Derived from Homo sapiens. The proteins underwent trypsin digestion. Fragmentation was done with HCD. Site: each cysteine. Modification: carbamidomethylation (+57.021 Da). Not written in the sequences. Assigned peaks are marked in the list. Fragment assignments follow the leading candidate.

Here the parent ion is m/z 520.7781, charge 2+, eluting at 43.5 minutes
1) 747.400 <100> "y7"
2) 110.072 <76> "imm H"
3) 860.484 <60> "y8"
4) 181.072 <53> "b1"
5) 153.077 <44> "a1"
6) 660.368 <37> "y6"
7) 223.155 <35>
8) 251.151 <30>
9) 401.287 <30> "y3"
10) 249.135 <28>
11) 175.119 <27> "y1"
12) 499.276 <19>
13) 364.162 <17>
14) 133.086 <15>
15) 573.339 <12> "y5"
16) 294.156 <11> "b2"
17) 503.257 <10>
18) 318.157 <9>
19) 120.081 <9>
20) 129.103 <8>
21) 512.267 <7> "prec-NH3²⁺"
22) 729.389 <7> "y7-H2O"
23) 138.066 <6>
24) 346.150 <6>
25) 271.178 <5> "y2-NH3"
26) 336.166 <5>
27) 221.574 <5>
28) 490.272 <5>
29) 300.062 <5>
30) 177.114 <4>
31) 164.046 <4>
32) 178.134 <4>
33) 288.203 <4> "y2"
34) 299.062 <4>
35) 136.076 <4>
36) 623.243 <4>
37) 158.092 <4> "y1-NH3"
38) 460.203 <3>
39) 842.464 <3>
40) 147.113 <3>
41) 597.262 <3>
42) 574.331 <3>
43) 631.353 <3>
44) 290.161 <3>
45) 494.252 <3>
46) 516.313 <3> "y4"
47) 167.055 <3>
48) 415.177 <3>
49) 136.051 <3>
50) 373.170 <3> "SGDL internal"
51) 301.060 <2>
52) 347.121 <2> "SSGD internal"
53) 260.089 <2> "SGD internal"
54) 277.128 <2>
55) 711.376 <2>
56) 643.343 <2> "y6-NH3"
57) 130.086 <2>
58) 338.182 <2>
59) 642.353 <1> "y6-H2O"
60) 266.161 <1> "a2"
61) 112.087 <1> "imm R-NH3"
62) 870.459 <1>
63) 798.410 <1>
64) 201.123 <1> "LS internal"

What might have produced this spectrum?
[Carbamyl]-HLSSGDLLR
ID confidence: firm, 99%

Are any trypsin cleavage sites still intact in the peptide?
Missed sites: 0.

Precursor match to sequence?
Theoretical m/z 520.7778; mass error +0.6 ppm.